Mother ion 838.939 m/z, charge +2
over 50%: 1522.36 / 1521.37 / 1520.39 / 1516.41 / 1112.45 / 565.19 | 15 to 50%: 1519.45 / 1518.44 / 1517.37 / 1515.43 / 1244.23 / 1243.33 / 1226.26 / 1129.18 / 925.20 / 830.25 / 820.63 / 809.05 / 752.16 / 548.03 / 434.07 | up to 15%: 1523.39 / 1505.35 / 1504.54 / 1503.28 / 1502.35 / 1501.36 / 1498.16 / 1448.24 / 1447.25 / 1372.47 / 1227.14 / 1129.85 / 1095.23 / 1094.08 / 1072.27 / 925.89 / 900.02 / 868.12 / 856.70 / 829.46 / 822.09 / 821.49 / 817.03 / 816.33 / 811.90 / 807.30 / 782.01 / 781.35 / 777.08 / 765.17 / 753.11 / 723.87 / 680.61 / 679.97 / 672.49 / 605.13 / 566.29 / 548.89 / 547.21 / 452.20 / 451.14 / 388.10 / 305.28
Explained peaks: 451.14 -> y1; 565.19 -> y2; 679.97 -> y3; 781.35 -> y4; 868.12 -> y5; 925.20 -> y6; 1072.27 -> y7; 1129.18 -> y8; 1243.33 -> y9; 434.07 -> b1; 548.03 -> b2; 605.13 -> b3; 752.16 -> b4; 809.05 -> b5; 1112.45 -> b8; 1226.26 -> b9; 547.21 -> y2-H2O; 829.46 -> precursor-H2O^2; 452.20 -> y1 13C; 548.89 -> b2 13C; 566.29 -> y2 13C; 753.11 -> b4 13C; 1227.14 -> b9 13C; 1244.23 -> y9 13C
Candidates, best first:
  (tmtpro)-ENGFGSTDNK(tmtpro) (prob. 99%)
PTMs: a TMTpro tag on the N-terminus and a TMTpro tag on K10 | Explained intensity: 42% | Bonds covered: 9 of 9 | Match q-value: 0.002 | Protein match: dUTP diphosphatase (22.1, B6V2T0) | Location: 156-165 | Residues the ladder does not order: none

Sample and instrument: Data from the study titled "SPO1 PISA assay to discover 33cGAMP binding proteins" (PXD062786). Material from Bacillus phage SPO1 was analysed. The study asks which proteins in Bacillus phage SPO1-infected cell lysate bind the bacterial immune signal 3′3′-cGAMP, as part of discovering the anti-CBASS protein Acb4. Lysates were incubated with buffer, 3′3′-cGAMP or 3′3′-cGG, heated across a temperature gradient, and the soluble proteins were compared by TMT-multiplexed proteome integral solubility alteration (PISA) proteomics. Recorded for this sample: material: phage-infected cell lysate; extract: soluble protein after heat treatment (PISA); multiplexed conditions: buffer control, 3′3′-cGAMP 200 µM, 3′3′-cGG 200 µM; heat gradient 48–58 °C. Proteins were digested with trypsin. Spectra were acquired by CID fragmentation; the instrument was Orbitrap Eclipse. Expect fragment mass errors of up to 0.5 m/z.